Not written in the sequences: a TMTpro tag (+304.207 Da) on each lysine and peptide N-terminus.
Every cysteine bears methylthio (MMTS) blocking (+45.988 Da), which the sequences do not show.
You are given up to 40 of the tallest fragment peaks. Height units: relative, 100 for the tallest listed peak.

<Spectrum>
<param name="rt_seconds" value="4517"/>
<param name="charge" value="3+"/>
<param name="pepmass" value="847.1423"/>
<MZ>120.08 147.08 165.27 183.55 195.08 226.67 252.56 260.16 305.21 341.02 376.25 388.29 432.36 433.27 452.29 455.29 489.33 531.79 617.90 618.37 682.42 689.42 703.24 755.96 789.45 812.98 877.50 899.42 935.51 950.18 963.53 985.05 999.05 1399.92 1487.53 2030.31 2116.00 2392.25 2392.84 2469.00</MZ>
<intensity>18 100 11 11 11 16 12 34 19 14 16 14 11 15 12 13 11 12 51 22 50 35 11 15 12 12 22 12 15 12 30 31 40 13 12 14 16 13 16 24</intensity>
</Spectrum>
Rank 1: AIEALKEFNEDGALAVLQ
Assignment confidence: 0.99
Mods: only the fixed ones | Calculated mass: 2538.4190 Da | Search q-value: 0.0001 | Protein: Heterogeneous nuclear ribonucleoprotein Q (SYNCRIP, O60506) | Taxon: Homo sapiens | Measured neutral mass: 2538.405 Da | Termini: one end was not made by the enzyme | Order not shown by the fragments: L5-K6, D11-G12, L14-V16
Peak labels: 147.08: y1; 260.16: y2; 376.25: b1; 489.33: b2; 618.37: b3; 689.42: b4; 617.90: b6(2+); 682.42: b7(2+); 755.96: b8(2+); 812.98: b9(2+); 877.50: b10(2+); 963.53: b12(2+); 999.05: b13(2+); 120.08: imm. F; 305.21: cleaved tag

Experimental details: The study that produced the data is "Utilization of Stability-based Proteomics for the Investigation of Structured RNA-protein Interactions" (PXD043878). The sample was sourced from Homo sapiens. Sample conditions: strain: LNCaP; material: nuclear lysate. Proteolysis was carried out with trypsin. Acquired on Orbitrap Exploris 480 with HCD.